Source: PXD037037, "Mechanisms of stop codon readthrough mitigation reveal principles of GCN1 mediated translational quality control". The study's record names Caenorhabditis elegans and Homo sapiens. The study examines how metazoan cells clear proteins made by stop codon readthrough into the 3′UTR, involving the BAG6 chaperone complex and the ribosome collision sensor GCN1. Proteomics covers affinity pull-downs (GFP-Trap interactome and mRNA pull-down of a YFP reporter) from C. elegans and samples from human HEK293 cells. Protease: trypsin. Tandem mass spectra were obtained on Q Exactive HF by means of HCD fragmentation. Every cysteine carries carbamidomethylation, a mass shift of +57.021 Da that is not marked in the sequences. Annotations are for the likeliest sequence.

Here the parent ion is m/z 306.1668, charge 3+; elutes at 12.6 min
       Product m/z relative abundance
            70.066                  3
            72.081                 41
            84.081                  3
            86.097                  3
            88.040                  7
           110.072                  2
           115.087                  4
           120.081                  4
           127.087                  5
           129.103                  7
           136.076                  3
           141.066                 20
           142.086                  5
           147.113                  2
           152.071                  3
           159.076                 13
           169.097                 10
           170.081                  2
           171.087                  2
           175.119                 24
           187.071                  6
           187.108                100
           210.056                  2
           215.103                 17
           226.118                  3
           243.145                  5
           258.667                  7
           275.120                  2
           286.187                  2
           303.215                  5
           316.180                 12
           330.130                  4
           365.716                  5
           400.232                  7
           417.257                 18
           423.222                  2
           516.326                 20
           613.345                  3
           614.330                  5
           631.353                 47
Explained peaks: 72.081: Imm-V, 84.081: Imm-K-NH3, 88.040: Imm-D, 159.076: a2, 175.119: y1, 187.071: b2, 187.108: int(DV-CO), 215.103: int(DV), 243.145: int(NK), 258.667: y4^2, 286.187: y2-NH3, 303.215: y2, 316.180: y5^2, 330.130: int(DVD), 365.716: y6^2, 400.232: y3-NH3, 417.257: y3, 516.326: y4, 613.345: y5-H2O, 614.330: y5-NH3, 631.353: y5
Interpretation: ADVDVNKR
Est. probability: 0.99
PTMs: none
Precursor mass error: +1.3 ppm
Share of listed intensity explained: 80%
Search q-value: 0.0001
Protein: Small ribosomal subunit protein uS13 (rps-18, O18240)
Measured neutral mass: 915.479 Da
Residues whose order the peaks leave open: A1-D2